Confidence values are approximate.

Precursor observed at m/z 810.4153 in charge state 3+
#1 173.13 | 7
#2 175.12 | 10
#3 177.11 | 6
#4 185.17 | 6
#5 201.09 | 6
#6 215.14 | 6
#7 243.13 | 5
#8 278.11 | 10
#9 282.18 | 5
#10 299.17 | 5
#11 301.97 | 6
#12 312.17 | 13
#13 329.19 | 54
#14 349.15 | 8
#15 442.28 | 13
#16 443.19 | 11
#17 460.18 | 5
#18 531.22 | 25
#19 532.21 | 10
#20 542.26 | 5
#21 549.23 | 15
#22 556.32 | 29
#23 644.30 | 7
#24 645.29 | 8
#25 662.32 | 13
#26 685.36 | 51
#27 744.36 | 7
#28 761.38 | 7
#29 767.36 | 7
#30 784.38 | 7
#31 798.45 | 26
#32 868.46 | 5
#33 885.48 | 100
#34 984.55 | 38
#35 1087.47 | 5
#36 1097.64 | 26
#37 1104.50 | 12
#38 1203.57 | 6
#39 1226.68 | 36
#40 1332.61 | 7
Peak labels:
y1+	175.12
b2+	201.09
int EL-CO	215.14
int EL	243.13
int YN	278.11
int NAI	299.17
y3-NH3+	312.17
y3+	329.19
int AYN	349.15
y4+	442.28
int VDNN	443.19
b4-H2O+	460.18
b5-H2O+	531.22
b5-NH3+	532.21
b5+	549.23
y5+	556.32
b6-H2O+	644.30
b6-NH3+	645.29
b6+	662.32
y6+	685.36
b7-NH3+	744.36
b7+	761.38
y7+	798.45
y8-NH3+	868.46
y8+	885.48
y9+	984.55
b10-NH3+	1087.47
y10+	1097.64
b10+	1104.50
b11+	1203.57
y11+	1226.68
b12+	1332.61
Interpretation: EAYNAIVDNNVELVSIENLPGR (very high, 99%)
Monoisotopic mass: 2428.2234 Da; Bonds covered: 15 of 21; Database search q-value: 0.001; Observed mass: 2428.224 Da; Residues whose order the peaks leave open: E1-A2, Y3-A5, D8-N10, P20-G21

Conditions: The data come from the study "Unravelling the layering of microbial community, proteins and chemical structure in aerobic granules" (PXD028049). Conditions of this sample: organism: microbial community (aerobic granular sludge); extract: cation exchange resin layer extraction, protein. The enzyme used for digestion was trypsin. Mass spectrometer: Q Exactive HF.